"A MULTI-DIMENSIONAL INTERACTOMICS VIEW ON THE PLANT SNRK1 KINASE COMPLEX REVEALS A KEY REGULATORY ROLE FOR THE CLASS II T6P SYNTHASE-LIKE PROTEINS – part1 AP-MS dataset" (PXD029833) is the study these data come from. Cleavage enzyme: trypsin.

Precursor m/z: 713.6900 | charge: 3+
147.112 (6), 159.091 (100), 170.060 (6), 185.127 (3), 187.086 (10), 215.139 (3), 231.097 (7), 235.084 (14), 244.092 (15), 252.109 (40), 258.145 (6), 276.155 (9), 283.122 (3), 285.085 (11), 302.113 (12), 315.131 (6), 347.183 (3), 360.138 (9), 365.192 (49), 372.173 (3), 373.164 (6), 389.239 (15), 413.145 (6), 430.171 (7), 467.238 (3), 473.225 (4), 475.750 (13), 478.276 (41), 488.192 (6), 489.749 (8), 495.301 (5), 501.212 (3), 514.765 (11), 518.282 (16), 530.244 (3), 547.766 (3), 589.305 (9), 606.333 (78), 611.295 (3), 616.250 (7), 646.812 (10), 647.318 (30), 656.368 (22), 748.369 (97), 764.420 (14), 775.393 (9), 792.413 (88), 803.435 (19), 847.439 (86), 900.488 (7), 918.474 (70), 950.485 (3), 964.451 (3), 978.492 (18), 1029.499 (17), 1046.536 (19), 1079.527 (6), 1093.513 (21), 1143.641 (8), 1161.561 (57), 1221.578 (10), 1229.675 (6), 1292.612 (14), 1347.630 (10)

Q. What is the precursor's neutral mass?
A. 2138.048 Da, from (m/z − 1.00728) × 3.

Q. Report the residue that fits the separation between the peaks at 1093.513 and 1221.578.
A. Difference 128.065, in line with glutamine (Q) (residue mass 128.059).

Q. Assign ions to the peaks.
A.
- 147.11: y1
- 159.09: immonium W
- 231.10: internal TE
- 235.08: b2-NH3
- 244.09: internal DQ
- 252.11: b2
- 258.15: y2-H2O
- 276.16: y2
- 302.11: internal WD
- 315.13: internal DQA
- 347.18: b3-H2O
- 360.14: internal TEE
- 365.19: b3
- 372.17: internal EEL
- 373.16: internal WW
- 389.24: y3
- 430.17: internal WDQ
- 473.23: internal TEEL
- 478.28: b4
- 488.19: internal WWD
- 489.75: b7 2+
- 501.21: internal WDQA
- 514.77: y9-H2O 2+
- 518.28: y4
- 589.31: b5-NH3
- 606.33: b5
- 611.30: b9 2+
- 616.25: internal QWWD
- 646.81: b10 2+
- 647.32: y5
- 748.37: y6
- 764.42: a6
- 775.39: b6-NH3
- 792.41: b6
- 847.44: y7
- 918.47: y8
- 978.49: b7
- 1029.50: y9-NH3
- 1046.54: y9
- 1093.51: b8
- 1161.56: y10
- 1221.58: b9
- 1292.61: b10
- 1347.63: y11

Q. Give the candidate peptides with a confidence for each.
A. NHLIQWWDQAVTEELEK
Confidence: very high, 99%

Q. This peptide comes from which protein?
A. T23E23.9 (Q9LRA1), residues 878 to 894 (shared; other genes: 15).